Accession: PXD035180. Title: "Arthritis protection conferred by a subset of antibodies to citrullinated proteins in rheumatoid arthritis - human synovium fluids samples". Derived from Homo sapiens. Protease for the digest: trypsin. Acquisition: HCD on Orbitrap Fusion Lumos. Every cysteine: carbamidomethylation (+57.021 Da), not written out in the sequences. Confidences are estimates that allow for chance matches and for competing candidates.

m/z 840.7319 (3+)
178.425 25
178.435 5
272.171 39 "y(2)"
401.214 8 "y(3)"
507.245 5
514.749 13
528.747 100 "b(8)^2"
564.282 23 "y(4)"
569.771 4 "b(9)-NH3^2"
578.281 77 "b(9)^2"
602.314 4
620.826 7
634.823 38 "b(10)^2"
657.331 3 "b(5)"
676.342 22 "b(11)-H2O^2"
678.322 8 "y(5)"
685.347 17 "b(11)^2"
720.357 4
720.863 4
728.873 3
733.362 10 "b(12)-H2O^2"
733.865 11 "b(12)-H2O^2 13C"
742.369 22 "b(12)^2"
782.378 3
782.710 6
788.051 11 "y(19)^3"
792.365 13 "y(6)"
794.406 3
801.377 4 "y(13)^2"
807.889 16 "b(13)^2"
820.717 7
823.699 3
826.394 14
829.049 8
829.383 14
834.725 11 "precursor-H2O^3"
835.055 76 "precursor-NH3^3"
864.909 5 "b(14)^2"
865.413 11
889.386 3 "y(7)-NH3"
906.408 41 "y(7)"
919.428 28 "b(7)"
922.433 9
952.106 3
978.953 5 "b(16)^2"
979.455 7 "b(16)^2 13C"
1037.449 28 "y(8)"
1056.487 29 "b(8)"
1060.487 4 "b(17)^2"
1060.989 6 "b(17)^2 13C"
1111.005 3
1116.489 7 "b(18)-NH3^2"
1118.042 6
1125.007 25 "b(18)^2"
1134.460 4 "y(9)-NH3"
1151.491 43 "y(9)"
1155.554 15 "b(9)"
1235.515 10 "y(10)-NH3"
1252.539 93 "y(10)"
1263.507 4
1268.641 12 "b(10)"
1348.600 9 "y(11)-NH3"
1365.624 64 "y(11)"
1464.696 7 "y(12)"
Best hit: [Carbamyl]-DQTIRFDHVITNMNNNYEPR
Estimated confidence: low
Observed mass: 2519.174 Da